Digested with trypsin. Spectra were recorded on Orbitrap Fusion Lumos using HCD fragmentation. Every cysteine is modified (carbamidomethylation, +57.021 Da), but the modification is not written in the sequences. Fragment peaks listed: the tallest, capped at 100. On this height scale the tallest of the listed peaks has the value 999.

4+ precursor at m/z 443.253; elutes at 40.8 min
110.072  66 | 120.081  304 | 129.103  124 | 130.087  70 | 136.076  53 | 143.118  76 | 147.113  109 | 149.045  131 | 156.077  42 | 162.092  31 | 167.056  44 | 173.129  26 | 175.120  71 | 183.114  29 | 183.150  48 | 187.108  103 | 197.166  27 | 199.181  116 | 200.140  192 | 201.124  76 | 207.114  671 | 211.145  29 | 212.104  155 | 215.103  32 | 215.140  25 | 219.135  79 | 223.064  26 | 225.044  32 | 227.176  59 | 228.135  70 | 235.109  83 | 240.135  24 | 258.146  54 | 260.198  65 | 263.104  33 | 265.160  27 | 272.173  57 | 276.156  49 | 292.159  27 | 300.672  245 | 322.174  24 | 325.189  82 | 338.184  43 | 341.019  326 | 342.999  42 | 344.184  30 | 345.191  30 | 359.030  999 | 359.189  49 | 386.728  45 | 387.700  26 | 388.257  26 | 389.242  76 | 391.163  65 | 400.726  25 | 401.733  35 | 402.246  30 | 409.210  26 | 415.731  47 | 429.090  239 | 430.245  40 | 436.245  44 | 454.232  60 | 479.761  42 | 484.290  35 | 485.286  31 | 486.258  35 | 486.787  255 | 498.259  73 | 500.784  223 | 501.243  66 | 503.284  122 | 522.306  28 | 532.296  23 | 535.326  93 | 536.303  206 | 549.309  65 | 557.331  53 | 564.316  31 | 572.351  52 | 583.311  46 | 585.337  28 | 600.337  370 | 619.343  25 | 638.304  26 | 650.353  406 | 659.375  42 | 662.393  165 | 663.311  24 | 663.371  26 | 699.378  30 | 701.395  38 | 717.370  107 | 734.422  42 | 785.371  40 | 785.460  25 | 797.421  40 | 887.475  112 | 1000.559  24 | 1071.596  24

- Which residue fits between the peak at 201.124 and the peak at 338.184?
  Measured gap 137.060 versus residue mass 137.059: a match to histidine (H).

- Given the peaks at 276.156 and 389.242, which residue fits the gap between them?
  Peak-to-peak difference 113.086; matches leucine or isoleucine (L/I), residue mass 113.084.

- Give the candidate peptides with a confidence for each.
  {"ISHIEHIGIAVPNLEK": 0.99}

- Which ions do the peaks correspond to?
  110.07,immonium H
129.10,y1-H2O
130.09,y1-NH3
147.11,y1
173.13,a2
183.11,b2-H2O
201.12,b2
258.15,y2-H2O
276.16,y2
292.16,y5-NH3^2+
300.67,y5^2+
325.19,internal PNL
338.18,b3
359.19,b6^2+
389.24,y3
415.73,b7^2+
454.23,internal PNLE
486.26,y4-NH3
500.78,b9^2+
503.28,y4
536.30,b10^2+
583.31,y5-NH3
600.34,y5
717.37,b6
887.48,b8
1000.56,b9
1071.60,b10

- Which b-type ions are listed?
  b2, b3, b6, b7, b8, b9 and b10.

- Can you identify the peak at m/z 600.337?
  The signal at m/z 600.337 is annotated y5: the last 5 residues (PNLEK), charge 1+.

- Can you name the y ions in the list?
  y1, y2, y3, y4 and y5.

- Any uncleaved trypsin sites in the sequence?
  No site was missed.